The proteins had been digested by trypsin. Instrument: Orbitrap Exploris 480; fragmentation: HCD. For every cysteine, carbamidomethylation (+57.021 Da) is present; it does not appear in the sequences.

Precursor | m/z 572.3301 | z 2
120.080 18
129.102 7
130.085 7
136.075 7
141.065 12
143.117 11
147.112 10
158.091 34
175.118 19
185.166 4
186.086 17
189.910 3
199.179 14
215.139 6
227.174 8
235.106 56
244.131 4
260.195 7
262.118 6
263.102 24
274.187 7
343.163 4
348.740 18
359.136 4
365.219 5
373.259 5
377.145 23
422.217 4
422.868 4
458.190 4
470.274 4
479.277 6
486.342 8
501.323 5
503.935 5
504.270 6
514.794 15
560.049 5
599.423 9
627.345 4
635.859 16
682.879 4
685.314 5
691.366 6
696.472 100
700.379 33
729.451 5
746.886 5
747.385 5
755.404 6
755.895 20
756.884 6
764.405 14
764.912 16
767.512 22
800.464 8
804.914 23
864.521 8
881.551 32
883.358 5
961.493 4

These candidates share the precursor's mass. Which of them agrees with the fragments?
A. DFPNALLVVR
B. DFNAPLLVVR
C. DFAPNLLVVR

B
Matched b and y ions by option: 7 for A, 11 for B and 7 for C.

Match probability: 99%
Ions assigned:
696.472 → y6
235.106 → a2
158.091 → y1-17
881.551 → y8
263.102 → b2
377.145 → b3
767.512 → y7
175.118 → y1
348.740 → y6^2
120.080 → F immonium
186.086 → internal NA
199.179 → internal LL-28
599.423 → y5
486.342 → y4
227.174 → internal LL
864.521 → y8-17
274.187 → y2
262.118 → internal FN
373.259 → y3
359.136 → b3-18